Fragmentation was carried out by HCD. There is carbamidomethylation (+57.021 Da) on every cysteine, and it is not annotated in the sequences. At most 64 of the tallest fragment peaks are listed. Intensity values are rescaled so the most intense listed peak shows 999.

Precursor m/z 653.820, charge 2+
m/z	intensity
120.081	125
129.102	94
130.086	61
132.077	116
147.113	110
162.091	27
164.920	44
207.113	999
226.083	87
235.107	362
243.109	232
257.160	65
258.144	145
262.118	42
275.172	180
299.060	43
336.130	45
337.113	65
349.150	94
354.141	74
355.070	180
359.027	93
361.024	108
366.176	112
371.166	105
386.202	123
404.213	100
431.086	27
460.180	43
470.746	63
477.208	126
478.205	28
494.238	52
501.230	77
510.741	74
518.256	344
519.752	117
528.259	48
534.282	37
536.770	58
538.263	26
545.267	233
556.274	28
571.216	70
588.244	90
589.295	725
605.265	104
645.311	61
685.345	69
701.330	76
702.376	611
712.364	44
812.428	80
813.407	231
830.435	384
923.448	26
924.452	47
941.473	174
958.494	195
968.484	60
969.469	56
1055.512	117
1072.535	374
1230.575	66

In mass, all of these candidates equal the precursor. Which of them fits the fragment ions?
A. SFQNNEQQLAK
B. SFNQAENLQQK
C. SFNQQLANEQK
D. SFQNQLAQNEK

(C)

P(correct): 0.90
Interpreted peaks: [(120.081, "imm(F)"), (129.102, "y1-H2O"), (130.086, "y1-NH3"), (147.113, "y1"), (207.113, "a2"), (235.107, "b2"), (243.109, "NQ internal"), (257.160, "y2-H2O"), (258.144, "y2-NH3"), (262.118, "FN internal"), (275.172, "y2"), (349.150, "b3"), (371.166, "NQQ internal"), (386.202, "y3-H2O"), (404.213, "y3"), (460.180, "b4-NH3"), (470.746, "y8-H2O^2"), (477.208, "b4"), (501.230, "y4-NH3"), (518.256, "y4"), (528.259, "y9-NH3^2"), (536.770, "y9^2"), (588.244, "b5-NH3"), (589.295, "y5"), (605.265, "b5"), (645.311, "parent-NH3^2"), (685.345, "y6-NH3"), (701.330, "b6-NH3"), (702.376, "y6"), (812.428, "y7-H2O"), (813.407, "y7-NH3"), (830.435, "y7"), (941.473, "y8-NH3"), (958.494, "y8"), (1055.512, "y9-NH3"), (1072.535, "y9")]